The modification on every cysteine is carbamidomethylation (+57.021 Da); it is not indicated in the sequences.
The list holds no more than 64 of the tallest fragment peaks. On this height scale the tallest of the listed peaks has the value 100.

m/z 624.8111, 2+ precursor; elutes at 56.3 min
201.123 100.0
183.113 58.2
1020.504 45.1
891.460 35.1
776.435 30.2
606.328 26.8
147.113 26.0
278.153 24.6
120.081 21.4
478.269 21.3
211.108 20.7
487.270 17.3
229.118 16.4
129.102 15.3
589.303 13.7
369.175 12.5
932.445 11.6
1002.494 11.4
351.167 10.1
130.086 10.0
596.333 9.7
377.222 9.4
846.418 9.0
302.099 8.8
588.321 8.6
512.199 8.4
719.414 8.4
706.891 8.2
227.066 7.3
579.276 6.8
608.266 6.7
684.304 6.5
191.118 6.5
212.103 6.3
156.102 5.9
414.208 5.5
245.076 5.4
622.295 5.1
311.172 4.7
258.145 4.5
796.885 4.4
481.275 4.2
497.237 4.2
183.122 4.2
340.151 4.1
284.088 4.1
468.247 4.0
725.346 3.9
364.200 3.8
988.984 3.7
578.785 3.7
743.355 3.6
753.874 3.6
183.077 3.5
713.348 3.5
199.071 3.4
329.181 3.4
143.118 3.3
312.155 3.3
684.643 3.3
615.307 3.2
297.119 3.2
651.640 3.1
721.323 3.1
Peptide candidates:
  EVEDGIQTVMK (confidence 99%)
Chemical formula: C52H89N13O20S
Calculated mass: 1247.6068 Da
Matched intensity: 62%
Bond coverage: 9 of 10
Neutral mass: 1247.608 Da
Residues whose order the peaks leave open: E1-V2
Labelled peaks:
y1-18: 129.102
y1-17: 130.086
y1: 147.113
a2: 201.123
b2-18: 211.108
int. ED-18: 227.066
b2: 229.118
int. ED: 245.076
y2: 278.153
int. EDG-18: 284.088
int. EDG: 302.099
int. QTV-18: 311.172
int. QTV: 329.181
b3-18: 340.151
y3: 377.222
y4: 478.269
b5-18: 512.199
y5-18: 588.321
y5-17: 589.303
y5: 606.328
y6: 719.414
y7: 776.435
y8: 891.460
y9-18: 1002.494
y9: 1020.504

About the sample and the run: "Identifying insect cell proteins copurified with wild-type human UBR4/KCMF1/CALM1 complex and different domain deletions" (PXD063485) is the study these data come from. The sample was prepared from Trichoplusia ni. Sample details: strain: High Five cells; material: purified recombinant human UBR4/KCMF1/CALM1 complex with copurified insect proteins; extract: HisTrap affinity and size-exclusion purification. Protease for the digest: trypsin. The peptide ions were fragmented by HCD; the mass spectrometer was Orbitrap Exploris 480.